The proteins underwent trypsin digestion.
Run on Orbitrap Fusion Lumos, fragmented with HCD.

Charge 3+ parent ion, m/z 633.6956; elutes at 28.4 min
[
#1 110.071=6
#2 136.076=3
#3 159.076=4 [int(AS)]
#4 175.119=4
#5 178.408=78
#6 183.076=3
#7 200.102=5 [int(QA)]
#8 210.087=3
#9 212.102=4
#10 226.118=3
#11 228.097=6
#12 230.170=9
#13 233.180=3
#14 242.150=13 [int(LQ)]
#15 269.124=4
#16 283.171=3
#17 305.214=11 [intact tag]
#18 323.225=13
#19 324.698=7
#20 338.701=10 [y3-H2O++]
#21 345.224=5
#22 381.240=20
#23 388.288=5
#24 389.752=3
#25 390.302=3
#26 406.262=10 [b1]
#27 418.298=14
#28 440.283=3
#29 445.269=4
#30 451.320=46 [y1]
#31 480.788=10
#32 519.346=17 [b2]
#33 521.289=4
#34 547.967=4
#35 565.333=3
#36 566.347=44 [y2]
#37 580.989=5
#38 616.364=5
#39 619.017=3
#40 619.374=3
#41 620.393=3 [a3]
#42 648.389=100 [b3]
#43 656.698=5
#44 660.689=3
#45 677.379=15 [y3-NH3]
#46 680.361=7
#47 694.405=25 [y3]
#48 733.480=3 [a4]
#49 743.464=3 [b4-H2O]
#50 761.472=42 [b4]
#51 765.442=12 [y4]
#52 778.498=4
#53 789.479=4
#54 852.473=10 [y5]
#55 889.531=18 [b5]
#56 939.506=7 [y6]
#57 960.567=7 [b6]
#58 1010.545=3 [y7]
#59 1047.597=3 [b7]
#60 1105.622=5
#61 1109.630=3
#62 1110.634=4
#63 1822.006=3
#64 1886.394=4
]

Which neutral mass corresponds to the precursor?
Mass (neutral) 1898.065 Da, computed as (m/z − 1.00728) × 3.

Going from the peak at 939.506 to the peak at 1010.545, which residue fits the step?
The match is alanine (A): gap 71.039, residue mass 71.037.

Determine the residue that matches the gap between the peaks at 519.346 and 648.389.
The step is 129.043; glutamate (E) has residue mass 129.043 and matches it.

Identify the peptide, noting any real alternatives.
[TMTpro]-TLELQASSAQDK[TMTpro], confident, 99%

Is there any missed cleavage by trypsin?
No missed sites.

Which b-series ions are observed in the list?
b1, b2, b3, b4, b5, b6 and b7.

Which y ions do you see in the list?
y1, y2, y3, y4, y5, y6 and y7.

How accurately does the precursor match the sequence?
From the calculated m/z, 633.6941, an error of +2.3 ppm follows.